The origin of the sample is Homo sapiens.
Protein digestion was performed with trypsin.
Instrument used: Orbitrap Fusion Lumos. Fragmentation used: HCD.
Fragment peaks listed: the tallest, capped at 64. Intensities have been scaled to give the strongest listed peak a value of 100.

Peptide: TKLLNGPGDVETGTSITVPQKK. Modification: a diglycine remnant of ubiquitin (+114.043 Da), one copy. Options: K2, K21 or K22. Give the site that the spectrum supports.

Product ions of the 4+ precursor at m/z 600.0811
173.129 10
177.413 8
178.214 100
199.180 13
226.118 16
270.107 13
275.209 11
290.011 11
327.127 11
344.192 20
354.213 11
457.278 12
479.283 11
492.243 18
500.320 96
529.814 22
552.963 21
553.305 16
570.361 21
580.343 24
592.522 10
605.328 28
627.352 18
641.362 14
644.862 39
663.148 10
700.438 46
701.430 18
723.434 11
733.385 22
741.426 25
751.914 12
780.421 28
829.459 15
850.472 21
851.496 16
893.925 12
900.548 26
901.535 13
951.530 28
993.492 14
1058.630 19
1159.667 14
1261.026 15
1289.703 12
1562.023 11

y4 at 500.320, y12(2+) at 644.862 and y6 at 700.438 can be explained by K2 but not by K21. Checked against y4 at 500.320, y12(2+) at 644.862 and y6 at 700.438: K2 fits, no fit for K22. The site is K2: TK(gg)LLNGPGDVETGTSITVPQKK.

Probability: 99%
Matched peaks: 275.209 [y2], 500.320 [y4], 700.438 [y6], 900.548 [y8], 1058.630 [y10], 529.814 [y10(2+)], 1159.667 [y11], 580.343 [y11(2+)], 644.862 [y12(2+)], 751.914 [y14(2+)], 780.421 [y15(2+)], 552.963 [y16(3+)], 344.192 [b2], 457.278 [b3], 570.361 [b4], 741.426 [b6], 993.492 [b9-NH3], 226.118 [internal PQ], 270.107 [internal PGD], 354.213 [internal PQK]